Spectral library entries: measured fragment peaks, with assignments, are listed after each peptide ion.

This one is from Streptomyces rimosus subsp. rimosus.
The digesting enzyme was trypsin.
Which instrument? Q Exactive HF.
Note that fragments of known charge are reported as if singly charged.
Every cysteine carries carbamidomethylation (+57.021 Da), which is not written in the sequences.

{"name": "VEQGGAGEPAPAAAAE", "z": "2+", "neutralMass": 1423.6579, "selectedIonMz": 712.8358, "MZ": [101.072, 110.072, 115.087, 119.082, 129.103, 136.076, 143.082, 147.113, 148.061, 155.082, 169.098, 175.119, 186.088, 195.077, 201.124, 212.103, 219.098, 229.116, 230.114, 240.135, 256.166, 258.146, 276.156, 279.096, 283.176, 286.152, 297.123, 311.172, 337.187, 354.142, 357.177, 362.136, 370.253, 380.148, 382.210, 408.226, 461.205, 479.272, 500.267, 529.262, 542.257, 561.289, 571.294, 584.327, 590.306, 628.319, 668.301, 697.353, 698.348, 710.307, 727.387, 728.321, 796.488, 840.470, 878.407, 879.398, 896.414, 898.465, 993.467, 1064.504, 1068.573, 1135.537, 1179.605, 1196.629], "rel": [34, 21, 20, 43, 17, 24, 19, 17, 70, 12, 52, 44, 13, 18, 14, 19, 75, 14, 59, 82, 17, 14, 12, 16, 12, 11, 15, 48, 18, 16, 16, 39, 14, 36, 20, 16, 22, 16, 12, 47, 12, 24, 12, 12, 16, 93, 15, 17, 32, 15, 66, 21, 13, 53, 19, 14, 100, 36, 37, 47, 42, 11, 35, 20], "ion": ["imm. Q", "", "", "", "", "", "", "", "y1", "", "", "", "int(GGA)", "", "a2", "", "y2", "b2", "", "int(APA)", "", "", "", "", "", "", "", "int(APAA)", "int(PAPA)", "", "b3", "", "", "", "int(PAAAA)", "int(PAPAA)", "", "", "", "y6", "b6", "", "", "", "", "", "", "y8", "", "b8-H2O", "", "b8", "", "", "b10-H2O", "", "b10", "", "b11", "b12", "", "b13", "", ""]}
Probability correct: 99%

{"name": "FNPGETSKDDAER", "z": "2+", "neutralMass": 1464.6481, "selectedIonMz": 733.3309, "MZ": [120.081, 129.103, 141.103, 147.113, 155.081, 169.097, 173.093, 173.129, 175.119, 185.093, 201.087, 201.123, 217.098, 234.145, 240.135, 245.093, 252.135, 262.119, 270.145, 272.125, 272.172, 284.125, 288.156, 313.187, 314.191, 315.165, 331.198, 343.162, 355.162, 356.237, 373.244, 374.248, 375.200, 383.230, 384.235, 402.244, 445.288, 484.205, 490.227, 533.323, 554.243, 568.359, 605.255, 620.358, 639.395, 659.798, 669.410, 715.431, 768.437, 820.380, 883.464, 921.430, 954.506, 1025.540, 1050.471, 1105.576, 1107.500, 1122.593, 1186.538, 1193.627, 1193.637, 1204.547, 1264.675, 1300.575], "rel": [5, 2, 2, 4, 1, 4, 2, 1, 4, 2, 10, 2, 2, 3, 3, 1, 3, 3, 17, 21, 3, 3, 7, 3, 3, 4, 100, 3, 3, 3, 2, 4, 2, 2, 4, 1, 2, 1, 2, 1, 4, 9, 2, 1, 6, 1, 1, 2, 6, 3, 7, 4, 9, 5, 1, 1, 3, 63, 4, 3, 2, 41, 1, 1], "ion": ["imm. F", "", "", "", "", "", "", "", "y1", "", "", "", "", "", "", "b2-NH3", "", "b2", "", "", "", "", "", "", "", "", "", "", "", "", "", "", "y3", "", "", "", "", "", "y4", "", "", "", "y5", "", "", "y12²⁺", "", "", "", "y7", "", "y8", "", "", "y9", "", "y10", "", "y11-H2O", "", "", "y11", "", "y12-H2O"]}
Probability correct: 99%

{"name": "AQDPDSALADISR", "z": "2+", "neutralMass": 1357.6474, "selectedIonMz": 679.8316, "MZ": [101.072, 102.056, 110.072, 120.081, 129.103, 130.087, 131.118, 136.076, 143.118, 145.098, 147.077, 147.113, 155.082, 157.134, 159.113, 171.113, 173.093, 175.119, 183.077, 185.093, 185.129, 186.088, 187.072, 187.108, 197.129, 200.103, 200.140, 213.087, 225.124, 242.150, 244.093, 268.166, 283.144, 298.104, 300.156, 315.131, 339.203, 375.236, 490.264, 535.251, 537.279, 561.303, 659.383, 661.355, 674.386, 690.382, 739.357, 745.420, 747.332, 761.418, 832.458, 845.486, 860.413, 890.462, 895.444, 902.420, 947.479, 973.461, 1044.533, 1046.487, 1117.517, 1159.559, 1358.727, 1581.744], "rel": [10, 12, 19, 17, 18, 7, 13, 36, 17, 7, 7, 12, 7, 16, 9, 13, 11, 24, 24, 8, 17, 7, 10, 10, 7, 34, 8, 11, 8, 22, 12, 8, 9, 13, 7, 19, 7, 15, 8, 11, 7, 19, 10, 7, 21, 10, 8, 14, 28, 8, 28, 32, 12, 11, 14, 9, 15, 7, 100, 8, 21, 33, 22, 7], "ion": ["imm. Q", "", "", "", "", "", "", "", "", "", "", "", "", "", "", "", "", "y1", "b2-NH3", "", "", "", "", "", "", "b2", "", "", "", "", "", "", "", "b3-NH3", "int(LAD)", "b3", "", "y3", "y4", "", "", "y5", "", "", "y6", "", "", "y7", "", "", "y8", "", "", "", "", "", "y9", "", "y10", "", "", "y11", "", ""]}
Probability correct: 99%

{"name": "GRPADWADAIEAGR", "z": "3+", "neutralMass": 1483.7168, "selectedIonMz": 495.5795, "MZ": [110.072, 112.087, 115.087, 120.081, 127.087, 129.103, 130.066, 130.086, 136.076, 143.118, 147.113, 155.082, 157.134, 158.093, 159.077, 159.092, 169.097, 169.133, 171.149, 173.128, 175.119, 183.150, 185.129, 185.165, 191.097, 195.088, 197.129, 199.144, 199.181, 200.141, 201.124, 211.145, 215.140, 226.118, 227.176, 249.099, 249.159, 251.151, 267.110, 270.179, 285.146, 294.181, 303.180, 310.177, 311.179, 319.123, 347.119, 366.179, 417.222, 432.221, 467.302, 530.307, 545.303, 569.277, 616.345, 643.392, 712.384, 731.367, 765.384, 790.347, 791.352, 869.385, 875.448, 989.584], "rel": [82, 9, 10, 52, 7, 28, 14, 10, 37, 15, 21, 7, 9, 11, 7, 20, 9, 12, 12, 9, 39, 9, 9, 12, 7, 13, 10, 8, 23, 7, 11, 8, 9, 7, 7, 12, 7, 8, 16, 8, 13, 8, 15, 11, 22, 42, 21, 9, 23, 38, 7, 33, 16, 11, 7, 54, 7, 18, 9, 9, 10, 10, 19, 100], "ion": ["", "imm. R-NH3", "", "", "", "", "", "", "", "", "", "", "", "y1-NH3", "", "imm. W", "", "", "", "", "y1", "", "", "", "", "", "", "", "", "", "", "", "", "", "", "", "", "", "", "", "", "", "y3", "", "b3", "", "", "", "", "y4", "", "", "y5", "", "y6", "", "", "y7", "", "", "", "b8", "", ""]}
Probability correct: 99%

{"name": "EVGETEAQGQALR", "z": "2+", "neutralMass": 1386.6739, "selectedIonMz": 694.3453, "MZ": [101.072, 102.056, 106.045, 110.072, 120.081, 129.103, 130.087, 147.113, 159.077, 171.150, 175.120, 181.109, 183.114, 187.072, 191.087, 201.088, 201.124, 209.104, 211.108, 213.088, 215.140, 229.119, 231.100, 234.146, 244.094, 248.162, 262.132, 270.111, 272.172, 274.104, 288.121, 288.206, 314.173, 359.244, 381.215, 399.155, 409.185, 416.266, 494.300, 537.262, 544.323, 565.341, 600.653, 654.883, 655.371, 658.372, 672.382, 676.372, 686.885, 701.361, 708.380, 743.419, 780.431, 785.433, 872.463, 873.455, 943.495, 973.510, 1011.531, 1012.526, 1159.572, 1178.646, 1307.755, 1798.939], "rel": [24, 36, 9, 86, 18, 37, 17, 34, 10, 34, 58, 19, 22, 53, 24, 21, 91, 40, 32, 16, 9, 20, 12, 28, 10, 12, 9, 17, 22, 18, 16, 12, 19, 12, 26, 10, 10, 11, 11, 10, 61, 9, 11, 13, 13, 10, 50, 47, 13, 26, 28, 100, 17, 17, 52, 17, 31, 91, 19, 69, 92, 14, 17, 19], "ion": ["imm. Q", "a1", "", "", "", "", "", "", "", "", "y1", "", "", "", "", "", "a2", "", "b2-H2O", "", "", "b2", "", "", "", "", "", "int(GET-H2O)", "", "", "int(GET)", "y2", "", "y3", "", "", "", "", "", "", "y5", "", "", "", "", "", "y6", "", "", "", "", "y7", "", "", "y8", "", "", "y9", "", "", "y11", "", "", ""]}
Probability correct: 99%